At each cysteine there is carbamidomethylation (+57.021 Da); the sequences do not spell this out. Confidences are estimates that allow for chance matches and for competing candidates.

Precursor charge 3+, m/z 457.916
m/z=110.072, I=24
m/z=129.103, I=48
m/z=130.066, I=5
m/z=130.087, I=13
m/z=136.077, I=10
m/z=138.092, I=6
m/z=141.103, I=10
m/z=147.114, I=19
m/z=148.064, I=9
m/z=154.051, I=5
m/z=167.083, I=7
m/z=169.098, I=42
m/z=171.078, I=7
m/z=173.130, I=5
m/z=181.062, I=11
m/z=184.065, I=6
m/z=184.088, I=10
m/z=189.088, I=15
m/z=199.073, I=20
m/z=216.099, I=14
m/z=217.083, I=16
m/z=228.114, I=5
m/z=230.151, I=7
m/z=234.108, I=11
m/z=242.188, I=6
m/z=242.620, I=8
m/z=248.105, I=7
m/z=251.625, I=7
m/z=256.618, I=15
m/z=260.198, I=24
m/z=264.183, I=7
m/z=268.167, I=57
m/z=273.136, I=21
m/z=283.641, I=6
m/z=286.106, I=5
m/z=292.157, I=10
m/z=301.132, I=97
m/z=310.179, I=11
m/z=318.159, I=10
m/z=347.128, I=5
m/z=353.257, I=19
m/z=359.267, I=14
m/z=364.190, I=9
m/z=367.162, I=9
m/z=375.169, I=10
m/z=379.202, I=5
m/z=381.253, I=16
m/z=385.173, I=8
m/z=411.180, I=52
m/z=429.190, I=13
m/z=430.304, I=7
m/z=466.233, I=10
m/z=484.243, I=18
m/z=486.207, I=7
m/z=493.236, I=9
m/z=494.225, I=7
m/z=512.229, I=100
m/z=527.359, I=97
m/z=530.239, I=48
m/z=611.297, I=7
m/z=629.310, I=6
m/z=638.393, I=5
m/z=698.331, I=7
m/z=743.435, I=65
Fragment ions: 110.07 (imm. H) | 129.10 (y(1)-H2O) | 130.09 (y(1)-NH3) | 136.08 (imm. Y) | 141.10 (internal PA-CO) | 147.11 (y(1)) | 169.10 (internal PA) | 189.09 (internal SE-CO) | 199.07 (internal SE-H2O) | 217.08 (internal SE) | 242.19 (y(2)-H2O) | 256.62 (b(4)-H2O²⁺) | 260.20 (y(2)) | 264.18 (y(5)²⁺) | 268.17 (internal PAV) | 273.14 (a(2)) | 301.13 (b(2)) | 359.27 (y(3)) | 381.25 (internal PAVI) | 385.17 (internal SEPA) | 411.18 (b(3)-H2O) | 429.19 (b(3)) | 430.30 (y(4)) | 512.23 (b(4)-H2O) | 527.36 (y(5)) | 530.24 (b(4)) | 611.30 (b(5)-H2O) | 629.31 (b(5)) | 638.39 (y(6)-H2O) | 698.33 (b(6)-H2O) | 743.44 (y(7))
Peptide: HYQTVSEPAVIK
Estimated probability: 0.99
Close rivals: none close
Monoisotopic mass: 1370.7194 Da
Share of listed intensity explained: 76%
Bond coverage: 9 of 11
Protein: HBS1-like protein (HBS1L, Q9Y450)
Position in protein: 603-614
Taxon: Homo sapiens
Order not fixed by the main ion series: H1-Y2, S6-E7

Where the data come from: Taxon: Homo sapiens. Fragmentation was done with HCD.